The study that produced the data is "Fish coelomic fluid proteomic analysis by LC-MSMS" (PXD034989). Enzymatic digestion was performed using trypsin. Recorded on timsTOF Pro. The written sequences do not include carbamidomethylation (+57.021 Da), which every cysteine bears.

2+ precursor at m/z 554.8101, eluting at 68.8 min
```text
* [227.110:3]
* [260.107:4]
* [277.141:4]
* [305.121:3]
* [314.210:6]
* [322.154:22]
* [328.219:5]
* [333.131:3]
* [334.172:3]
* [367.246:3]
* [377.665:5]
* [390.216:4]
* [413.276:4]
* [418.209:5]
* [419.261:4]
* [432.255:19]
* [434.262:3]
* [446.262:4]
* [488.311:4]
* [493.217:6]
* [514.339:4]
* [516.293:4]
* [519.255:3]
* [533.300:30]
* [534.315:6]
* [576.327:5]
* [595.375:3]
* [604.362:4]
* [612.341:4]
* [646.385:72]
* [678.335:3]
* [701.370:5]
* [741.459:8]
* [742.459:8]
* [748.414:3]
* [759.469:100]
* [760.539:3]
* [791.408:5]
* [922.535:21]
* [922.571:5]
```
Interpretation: WYLLTVASR
Chance of being right: 0.99
Molecular formula: C53H81N13O13
Theoretical neutral mass: 1107.6077 Da
Matched intensity: 67%
Bonds covered: 5 of 8
Neutral mass: 1107.606 Da
Stretches of unproven order: V6-R9
Explained peaks: 759.47 = y7; 646.39 = y6; 533.30 = y5; 322.15 = a2; 922.54 = y8; 432.26 = y4; 741.46 = y7-18; 328.22 = internal LLT